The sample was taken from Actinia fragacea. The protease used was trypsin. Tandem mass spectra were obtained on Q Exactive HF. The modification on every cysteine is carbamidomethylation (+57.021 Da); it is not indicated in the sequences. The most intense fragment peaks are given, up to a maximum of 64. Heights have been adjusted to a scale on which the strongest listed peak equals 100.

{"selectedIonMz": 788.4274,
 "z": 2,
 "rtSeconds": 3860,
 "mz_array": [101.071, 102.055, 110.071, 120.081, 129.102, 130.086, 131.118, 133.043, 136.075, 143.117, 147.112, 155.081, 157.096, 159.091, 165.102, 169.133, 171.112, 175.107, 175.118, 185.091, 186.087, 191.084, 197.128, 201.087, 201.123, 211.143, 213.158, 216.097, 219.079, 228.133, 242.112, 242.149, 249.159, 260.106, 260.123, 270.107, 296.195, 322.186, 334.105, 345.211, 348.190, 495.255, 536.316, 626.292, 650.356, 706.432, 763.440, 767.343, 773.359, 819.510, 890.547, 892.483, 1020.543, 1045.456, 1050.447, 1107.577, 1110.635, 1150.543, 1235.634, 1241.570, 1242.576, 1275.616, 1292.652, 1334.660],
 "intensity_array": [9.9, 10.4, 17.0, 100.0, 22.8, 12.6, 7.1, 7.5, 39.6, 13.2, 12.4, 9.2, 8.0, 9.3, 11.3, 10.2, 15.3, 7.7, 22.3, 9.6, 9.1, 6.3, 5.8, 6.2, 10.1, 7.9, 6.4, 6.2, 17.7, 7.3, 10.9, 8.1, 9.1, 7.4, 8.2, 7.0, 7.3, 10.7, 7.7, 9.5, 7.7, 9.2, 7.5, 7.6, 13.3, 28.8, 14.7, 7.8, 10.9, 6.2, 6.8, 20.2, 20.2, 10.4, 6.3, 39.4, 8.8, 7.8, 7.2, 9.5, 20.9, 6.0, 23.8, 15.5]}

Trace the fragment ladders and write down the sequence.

The precursor sits at m/z 788.4274 with charge 2+, so the neutral mass is 1574.840 Da.

For the y series, read from the C-terminus and start from water plus a proton (19.018):
y1 175.118: +156.100 = R
y2 322.186: +147.068 = F
y4 536.316: +214.130 = a mass that would fit L/I + T
y5 650.356: +114.040 = N
y6 763.440: +113.084 = L/I
y7 892.483: +129.043 = E
y8 1020.543: +128.060 = Q
y9 1107.577: +87.034 = S
y10 1235.634: +128.057 = Q
y11 1292.652: +57.018 = G
Whole peptide (MH+) minus the last y ion: 283.20 = a gap, left open

What the steps support is [283.20]GQSQELN[214.130]FR; they leave the rest open. Any L could be I.

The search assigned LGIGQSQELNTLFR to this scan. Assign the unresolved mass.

283.20 Da is LGI, whose residues add up to 283.190.
214.130 Da is TL, whose residues add up to 214.132.
Calculated mass 1574.842 Da; observed 1574.840 Da.

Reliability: very strong
Assigned peaks: immonium Q (101.07); immonium E (102.06); immonium F (120.08); a2 (143.12); b2 (171.11); y1 (175.12); GIG internal (228.13); y2 (322.19); y4 (536.32); y5 (650.36); y6 (763.44); y7 (892.48); y8 (1020.54); y9 (1107.58); y10 (1235.63); y11-NH3 (1275.62); y11 (1292.65)